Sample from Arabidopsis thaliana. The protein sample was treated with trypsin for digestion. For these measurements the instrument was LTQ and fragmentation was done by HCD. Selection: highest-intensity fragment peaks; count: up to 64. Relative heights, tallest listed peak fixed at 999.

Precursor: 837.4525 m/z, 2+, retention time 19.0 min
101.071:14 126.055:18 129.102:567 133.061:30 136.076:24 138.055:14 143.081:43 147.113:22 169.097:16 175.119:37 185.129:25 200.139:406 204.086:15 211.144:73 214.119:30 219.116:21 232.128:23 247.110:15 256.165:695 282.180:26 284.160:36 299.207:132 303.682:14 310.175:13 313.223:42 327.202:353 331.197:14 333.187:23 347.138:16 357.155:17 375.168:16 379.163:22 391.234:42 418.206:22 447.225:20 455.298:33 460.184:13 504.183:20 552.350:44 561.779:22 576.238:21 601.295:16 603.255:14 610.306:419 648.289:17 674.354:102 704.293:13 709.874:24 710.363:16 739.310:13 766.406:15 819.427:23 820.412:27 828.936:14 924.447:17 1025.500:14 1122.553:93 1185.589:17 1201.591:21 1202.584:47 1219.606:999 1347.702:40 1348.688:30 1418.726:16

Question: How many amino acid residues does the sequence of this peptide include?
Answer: 16 residues in total.

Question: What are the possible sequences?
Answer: AALAKPPTSQYVNASR (very strong)

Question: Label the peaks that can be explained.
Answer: Q immonium (101.071) | Y immonium (136.076) | b2+ (143.081) | y1+ (175.119) | int(AL) (185.129) | int(AK) (200.139) | int(VN) (214.119) | b3+ (256.165) | a4+ (299.207) | int(LAK) (313.223) | b4+ (327.202) | y3+ (333.187) | int(SQY) (379.163) | b5+ (455.298) | b6+ (552.350) | y10++ (561.779) | y11-H2O++ (601.295) | y11++ (610.306) | y12++ (674.354) | y13++ (709.874) | precursor-NH3++ (828.936) | y8+ (924.447) | y9+ (1025.500) | y10+ (1122.553) | y11-H2O+ (1201.591) | y11-NH3+ (1202.584) | y11+ (1219.606) | y12+ (1347.702) | y13+ (1418.726)

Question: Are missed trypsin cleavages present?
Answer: It has none.

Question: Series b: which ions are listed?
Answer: b2, b3, b4, b5 and b6.